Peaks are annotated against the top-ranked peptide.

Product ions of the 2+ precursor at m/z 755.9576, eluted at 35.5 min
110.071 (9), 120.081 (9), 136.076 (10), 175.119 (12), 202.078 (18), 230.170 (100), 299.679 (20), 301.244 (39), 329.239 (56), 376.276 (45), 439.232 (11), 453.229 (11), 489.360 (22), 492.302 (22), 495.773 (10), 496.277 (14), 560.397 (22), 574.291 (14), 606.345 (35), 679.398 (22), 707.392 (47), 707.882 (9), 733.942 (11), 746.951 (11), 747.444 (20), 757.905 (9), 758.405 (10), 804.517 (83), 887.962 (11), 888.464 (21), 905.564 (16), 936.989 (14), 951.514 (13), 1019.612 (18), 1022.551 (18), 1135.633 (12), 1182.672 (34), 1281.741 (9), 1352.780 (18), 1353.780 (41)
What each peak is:
376.276 y1
489.360 y2
560.397 y3
804.517 y5
905.564 y6
1019.612 y7
1182.672 y8
329.239 b1
492.302 b2
606.345 b3
707.392 b4
951.514 b6
1022.551 b7
1135.633 b8
301.244 a1
679.398 a4
746.951 p-H2O++
747.444 p-NH3++
120.081 Imm-F
136.076 Imm-Y
230.170 intact tag
Sequence: [TMT6plex]-VYNTPFALK[TMT6plex] [99%]
Elemental formula: C67[13C]8H117N13[15N]2O17
Calculated monoisotopic mass: 1509.8961 Da

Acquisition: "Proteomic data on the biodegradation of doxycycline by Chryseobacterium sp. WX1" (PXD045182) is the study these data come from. The sample comes from Chryseobacterium sp. P567. The protein sample was treated with trypsin for digestion. Mass spectrometer Orbitrap Exploris 480, fragmentation HCD.